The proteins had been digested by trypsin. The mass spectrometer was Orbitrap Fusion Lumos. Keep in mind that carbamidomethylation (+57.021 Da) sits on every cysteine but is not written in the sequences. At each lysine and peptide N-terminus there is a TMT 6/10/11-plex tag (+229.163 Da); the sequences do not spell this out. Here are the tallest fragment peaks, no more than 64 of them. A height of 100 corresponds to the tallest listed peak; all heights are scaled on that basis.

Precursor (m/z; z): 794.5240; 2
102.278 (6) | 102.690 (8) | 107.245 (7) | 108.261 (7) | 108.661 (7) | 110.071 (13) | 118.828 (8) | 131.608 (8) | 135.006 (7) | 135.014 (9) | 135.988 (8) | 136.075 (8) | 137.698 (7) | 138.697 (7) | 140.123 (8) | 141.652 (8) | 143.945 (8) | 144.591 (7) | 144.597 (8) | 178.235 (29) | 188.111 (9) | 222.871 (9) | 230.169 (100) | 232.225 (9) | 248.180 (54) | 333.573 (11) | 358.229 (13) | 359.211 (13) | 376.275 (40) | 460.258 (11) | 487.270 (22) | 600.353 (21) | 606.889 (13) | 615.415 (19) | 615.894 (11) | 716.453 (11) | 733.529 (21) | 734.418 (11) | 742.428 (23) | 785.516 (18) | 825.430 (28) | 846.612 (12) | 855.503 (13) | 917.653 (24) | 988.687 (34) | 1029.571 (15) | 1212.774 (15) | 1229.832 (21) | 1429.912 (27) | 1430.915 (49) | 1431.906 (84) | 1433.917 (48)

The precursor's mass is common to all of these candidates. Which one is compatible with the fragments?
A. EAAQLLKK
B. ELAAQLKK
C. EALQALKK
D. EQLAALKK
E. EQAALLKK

EQLAALKK, labeled D. In terms of matched b and y ions, the counts are 10 for A, 10 for B, 11 for C, 14 for D and 11 for E.

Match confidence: 0.99
Peaks accounted for: 230.17 intact tag | 359.21 b1+ | 376.28 y1+ | 487.27 b2+ | 600.35 b3+ | 606.89 b7++ | 615.42 y7++ | 733.53 y2+ | 742.43 b5+ | 785.52 precursor-H2O++ | 846.61 y3+ | 855.50 b6+ | 917.65 y4+ | 988.69 y5+ | 1212.77 b7+ | 1229.83 y7+